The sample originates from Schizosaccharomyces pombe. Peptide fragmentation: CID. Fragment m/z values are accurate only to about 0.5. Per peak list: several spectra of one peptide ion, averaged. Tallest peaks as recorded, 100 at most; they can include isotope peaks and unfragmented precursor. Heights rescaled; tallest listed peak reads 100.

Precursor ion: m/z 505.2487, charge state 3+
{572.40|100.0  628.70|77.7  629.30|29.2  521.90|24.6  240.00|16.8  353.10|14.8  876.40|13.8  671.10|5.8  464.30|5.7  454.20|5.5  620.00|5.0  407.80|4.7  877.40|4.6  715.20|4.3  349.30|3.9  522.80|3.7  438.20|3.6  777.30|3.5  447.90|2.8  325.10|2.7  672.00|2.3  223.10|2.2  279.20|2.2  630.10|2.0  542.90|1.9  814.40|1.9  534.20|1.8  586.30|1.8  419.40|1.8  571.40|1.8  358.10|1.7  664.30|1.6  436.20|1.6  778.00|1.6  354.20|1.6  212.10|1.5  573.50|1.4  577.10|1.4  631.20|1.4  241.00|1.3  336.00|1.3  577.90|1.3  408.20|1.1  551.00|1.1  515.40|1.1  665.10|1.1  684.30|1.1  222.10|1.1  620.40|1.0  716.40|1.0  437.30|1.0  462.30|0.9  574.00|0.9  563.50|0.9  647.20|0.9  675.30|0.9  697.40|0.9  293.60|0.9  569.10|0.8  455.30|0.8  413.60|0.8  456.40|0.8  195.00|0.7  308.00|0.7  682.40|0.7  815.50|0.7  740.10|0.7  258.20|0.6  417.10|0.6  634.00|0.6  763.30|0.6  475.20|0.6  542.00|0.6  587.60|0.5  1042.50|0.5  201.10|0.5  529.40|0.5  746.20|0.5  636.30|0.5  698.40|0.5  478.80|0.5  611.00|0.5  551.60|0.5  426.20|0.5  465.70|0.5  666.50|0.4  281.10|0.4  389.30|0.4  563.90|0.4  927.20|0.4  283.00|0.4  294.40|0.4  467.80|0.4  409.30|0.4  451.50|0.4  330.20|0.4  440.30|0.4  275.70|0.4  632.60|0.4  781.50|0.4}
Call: EQLTDIVEAC[Carbamidomethyl]HAK
Estimated confidence: 99%
Formula: C63H104N18O23S | Theoretical neutral mass: 1512.7242 Da | Bond coverage: 6 of 12 | Stretches of unproven order: E1-Q2, E8-K13
Interpreted peaks: b2-H2O (240.00), y6-H2O^2 (349.30), b3-H2O (353.10), b3-H2O iso1 (354.20), y7^2 (407.80), b4-H2O (454.20), b4-H2O iso1 (455.30), y8^2 (464.30), y9^2 (521.90), y10^2 (572.40), y11-H2O^2 (620.00), y11^2 (628.70), y6 (715.20)